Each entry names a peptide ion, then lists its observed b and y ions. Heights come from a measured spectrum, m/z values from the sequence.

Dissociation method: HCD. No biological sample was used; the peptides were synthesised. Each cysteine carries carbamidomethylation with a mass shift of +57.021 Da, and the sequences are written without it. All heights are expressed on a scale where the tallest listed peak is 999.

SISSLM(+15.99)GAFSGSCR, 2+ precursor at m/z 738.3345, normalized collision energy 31
• 175.119 / 110 (y(1)+)
• 201.123 / 300 (b(2)+)
• 288.155 / 130 (b(3)+)
• 335.150 / 30 (y(2)+)
• 375.187 / 20 (b(4)+)
• 422.182 / 20 (y(3)+)
• 479.203 / 230 (y(4)+)
• 488.271 / 30 (b(5)+)
• 494.702 / 70 (y(9)++)
• 551.244 / 30 (y(10)++)
• 566.235 / 370 (y(5)+)
• 638.276 / 30 (y(12)++)
• 713.304 / 569 (y(6)+)
• 784.341 / 190 (y(7)+)
• 841.362 / 999 (y(8)+)
• 988.398 / 609 (y(9)+)
• 1101.482 / 130 (y(10)+)
• 1188.514 / 90 (y(11)+)
• 1275.546 / 190 (y(12)+)

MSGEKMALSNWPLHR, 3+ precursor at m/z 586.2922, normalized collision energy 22
• 175.119 / 70 (y(1)+)
• 219.080 / 80 (b(2)+)
• 261.661 / 280 (y(4)++)
• 312.178 / 40 (y(2)+)
• 354.701 / 110 (y(5)++)
• 405.144 / 20 (b(4)+)
• 411.722 / 70 (y(6)++)
• 424.704 / 30 (b(8)++)
• 425.262 / 50 (y(3)+)
• 455.238 / 110 (y(7)++)
• 468.220 / 20 (b(9)++)
• 511.780 / 10 (y(8)++)
• 522.315 / 999 (y(4)+)
• 525.241 / 60 (b(10)++)
• 547.299 / 10 (y(9)++)
• 612.819 / 40 (y(10)++)
• 618.281 / 190 (b(11)++)
• 664.279 / 10 (b(6)+)
• 666.807 / 20 (b(12)++)
• 676.866 / 40 (y(11)++)
• 708.394 / 110 (y(5)+)
• 735.316 / 30 (b(7)+)
• 741.388 / 10 (y(12)++)
• 769.898 / 180 (y(13)++)
• 791.879 / 50 (b(14)++)
• 813.414 / 290 (y(14)++)
• 822.437 / 50 (y(6)+)
• 848.400 / 60 (b(8)+)
• 909.469 / 40 (y(7)+)
• 935.432 / 50 (b(9)+)
• 1049.475 / 240 (b(10)+)
• 1235.555 / 50 (b(11)+)

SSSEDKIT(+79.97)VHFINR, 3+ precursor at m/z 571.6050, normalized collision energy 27
• 175.071 / 619 (b(2)+)
• 175.119 / 140 (y(1)+)
• 289.162 / 70 (y(2)+)
• 343.690 / 629 (y(5)++)
• 393.224 / 350 (y(6)++)
• 402.246 / 290 (y(3)+)
• 506.173 / 70 (b(5)+)
• 540.273 / 589 (y(8)++)
• 549.314 / 909 (y(4)+)
• 582.750 / 130 (b(10)++)
• 604.321 / 260 (y(9)++)
• 661.834 / 539 (y(10)++)
• 686.373 / 509 (y(5)+)
• 747.352 / 170 (b(7)+)
• 769.872 / 999 (y(12)++)
• 785.442 / 110 (y(6)+)
• 813.388 / 110 (y(13)++)

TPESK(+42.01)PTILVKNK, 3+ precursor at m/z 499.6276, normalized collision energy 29
• 147.113 / 260 (y(1)+)
• 199.108 / 539 (b(2)+)
• 261.156 / 430 (y(2)+)
• 301.205 / 190 (y(5)++)
• 357.747 / 150 (y(6)++)
• 389.251 / 509 (y(3)+)
• 392.198 / 40 (b(7)++)
• 456.797 / 300 (y(8)++)
• 488.319 / 689 (y(4)+)
• 585.288 / 220 (b(5)+)
• 601.403 / 999 (y(5)+)
• 714.487 / 450 (y(6)+)
• 783.388 / 190 (b(7)+)
• 815.535 / 230 (y(7)+)
• 896.472 / 30 (b(8)+)
• 912.588 / 719 (y(8)+)

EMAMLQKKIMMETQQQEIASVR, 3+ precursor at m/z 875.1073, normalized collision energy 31
• 175.119 / 524 (y(1)+)
• 261.090 / 549 (b(2)+)
• 274.187 / 125 (y(2)+)
• 332.127 / 799 (b(3)+)
• 361.219 / 400 (y(3)+)
• 432.257 / 649 (y(4)+)
• 463.168 / 150 (b(4)+)
• 545.341 / 599 (y(5)+)
• 576.252 / 125 (b(5)+)
• 602.816 / 50 (b(10)++)
• 674.383 / 799 (y(6)+)
• 704.311 / 50 (b(6)+)
• 710.348 / 50 (y(12)++)
• 775.869 / 50 (y(13)++)
• 783.382 / 75 (b(13)++)
• 802.442 / 999 (y(7)+)
• 832.406 / 75 (b(7)+)
• 847.411 / 75 (b(14)++)
• 896.458 / 100 (y(15)++)
• 911.440 / 50 (b(15)++)
• 930.500 / 949 (y(8)+)
• 960.501 / 175 (b(8)+)
• 1058.559 / 425 (y(9)+)
• 1073.585 / 125 (b(9)+)
• 1081.077 / 100 (y(18)++)
• 1159.607 / 475 (y(10)+)
• 1182.116 / 125 (y(20)++)
• 1204.625 / 150 (b(10)+)
• 1288.649 / 325 (y(11)+)
• 1419.690 / 225 (y(12)+)
• 1464.708 / 50 (b(12)+)
• 1550.730 / 150 (y(13)+)
• 1663.814 / 75 (y(14)+)

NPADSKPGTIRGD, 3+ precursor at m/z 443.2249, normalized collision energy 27
• 212.103 / 178 (b(2)+)
• 281.153 / 44 (y(5)++)
• 283.140 / 67 (b(3)+)
• 347.167 / 89 (y(3)+)
• 358.190 / 555 (y(7)++)
• 384.188 / 44 (b(8)++)
• 422.238 / 244 (y(8)++)
• 434.712 / 44 (b(9)++)
• 460.251 / 178 (y(4)+)
• 465.754 / 488 (y(9)++)
• 523.267 / 600 (y(10)++)
• 558.786 / 999 (y(11)++)
• 561.299 / 89 (y(5)+)
• 607.312 / 378 (y(12)++)
• 618.321 / 222 (y(6)+)
• 715.373 / 866 (y(7)+)